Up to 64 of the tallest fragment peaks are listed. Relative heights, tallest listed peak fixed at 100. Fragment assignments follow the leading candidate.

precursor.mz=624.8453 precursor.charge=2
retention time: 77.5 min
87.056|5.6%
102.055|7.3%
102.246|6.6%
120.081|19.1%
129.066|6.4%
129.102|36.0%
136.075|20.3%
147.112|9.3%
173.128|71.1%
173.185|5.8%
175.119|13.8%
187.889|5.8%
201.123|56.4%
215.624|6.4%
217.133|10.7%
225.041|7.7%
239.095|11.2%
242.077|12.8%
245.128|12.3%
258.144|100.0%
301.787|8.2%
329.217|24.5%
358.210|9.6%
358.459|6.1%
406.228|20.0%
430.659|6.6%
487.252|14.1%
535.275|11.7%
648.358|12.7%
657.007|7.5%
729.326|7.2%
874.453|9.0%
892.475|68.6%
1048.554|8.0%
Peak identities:
y1	147.112
y4	406.228
y5	535.275
y6	648.358
y8	892.475
y10	1048.554
b2	201.123
b3	258.144
y1-H2O	129.102
y8-H2O	874.453
a2	173.128
PF-CO internal	217.133
PF internal	245.128
PFL internal	358.210
PFLE internal	487.252
immonium E	102.055
immonium F	120.081
Sequence: SLGVPFLETSAK 0.99
Mods: none; Backbone bonds with an ion: 7 of 11; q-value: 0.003; Termini: one end was not made by the enzyme

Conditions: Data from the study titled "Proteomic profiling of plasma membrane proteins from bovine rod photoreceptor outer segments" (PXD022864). Species in the dataset: Bos taurus and Mus musculus. The sample: material: retina serial section; section number: 3. Protease for the digest: trypsin. Setup: Q Exactive HF, HCD.